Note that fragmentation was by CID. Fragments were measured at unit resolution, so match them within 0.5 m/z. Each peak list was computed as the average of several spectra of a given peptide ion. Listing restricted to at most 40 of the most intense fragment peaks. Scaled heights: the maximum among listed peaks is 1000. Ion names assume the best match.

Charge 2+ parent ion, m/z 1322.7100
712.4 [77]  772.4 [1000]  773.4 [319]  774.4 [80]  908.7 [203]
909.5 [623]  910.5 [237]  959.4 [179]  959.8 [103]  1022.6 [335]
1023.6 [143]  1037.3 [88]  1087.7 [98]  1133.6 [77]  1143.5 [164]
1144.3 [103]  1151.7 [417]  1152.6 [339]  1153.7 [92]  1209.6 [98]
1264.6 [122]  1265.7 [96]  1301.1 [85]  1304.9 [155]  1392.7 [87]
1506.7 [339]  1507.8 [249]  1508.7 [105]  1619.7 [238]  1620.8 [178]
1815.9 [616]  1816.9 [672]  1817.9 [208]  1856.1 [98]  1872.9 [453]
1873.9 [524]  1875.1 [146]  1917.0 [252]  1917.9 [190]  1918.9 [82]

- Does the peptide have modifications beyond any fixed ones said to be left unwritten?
  None to report.

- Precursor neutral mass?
  Result 2643.405 Da; calc: (m/z − 1.00728) × 2.

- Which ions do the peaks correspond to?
  772.4: y6, 1816.9: y15 iso1, 909.5: y7, 1815.9: y15, 1873.9: b17 iso1, 1872.9: b17, 1151.7: y9, 1506.7: y12, 1152.6: y9 iso1, 1022.6: y8, 773.4: y6 iso1, 1917.0: y16, 1507.8: y12 iso1, 1619.7: y13, 910.5: y7 iso1, 908.7: y15++, 1917.9: y16 iso1, 1620.8: y13 iso1, 1023.6: y8 iso1, 1264.6: y10, 1209.6: y21++, 1087.7: y19++, 1265.7: y10 iso1, 1037.3: y18++, 1392.7: y11, 1133.6: y9-H2O

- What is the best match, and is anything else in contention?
  LIDETGVTPVINQIELHPLMQQR (99%)

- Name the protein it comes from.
  Methylglyoxal reductase DkgA (dkgA, Q46857), residues 148 to 170.

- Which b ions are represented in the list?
  b17.

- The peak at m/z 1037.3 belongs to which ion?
  Peak m/z 1037.3 -> y18++: the last 18 residues (GVTPVINQIELHPLMQQR), charge 2+.